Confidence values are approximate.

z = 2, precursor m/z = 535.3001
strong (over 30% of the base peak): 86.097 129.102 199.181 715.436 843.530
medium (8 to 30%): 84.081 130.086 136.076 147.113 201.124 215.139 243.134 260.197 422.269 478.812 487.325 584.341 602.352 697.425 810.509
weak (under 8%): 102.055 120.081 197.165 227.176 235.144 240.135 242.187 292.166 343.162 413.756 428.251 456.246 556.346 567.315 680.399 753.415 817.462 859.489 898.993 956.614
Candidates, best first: {"[Glu->pyro-Glu]-EN[Deamidated]KLVIKGEG": 0.99}
PTMs: cyclisation to pyroglutamate on the N-terminus and deamidation on N2
Elemental formula: C47H80N12O16
Calculated mass: 1068.5815 Da
Mass error: +3.9 ppm
Order not shown by the fragments: E1-N2, K7-G10
Fragment assignments: y6 (602.35), y7 +L (715.44), y8 +K (843.53), y8²⁺ (422.27), b5 (567.32), b6 +I (680.40), y6-H2O (584.34), y7-H2O (697.43), y8-NH3²⁺ (413.76), int(KL) (242.19), int(IKGE) (428.25), immonium K-NH3 (84.08), immonium L/I (86.10), immonium E (102.06)

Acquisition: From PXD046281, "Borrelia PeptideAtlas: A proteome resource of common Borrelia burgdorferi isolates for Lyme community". Taxon: Borreliella burgdorferi. Sample details: run type: fraction series; strain: B31-5A4; extract: total proteome, high pH reversed-phase fractionation; fraction: fraction 3.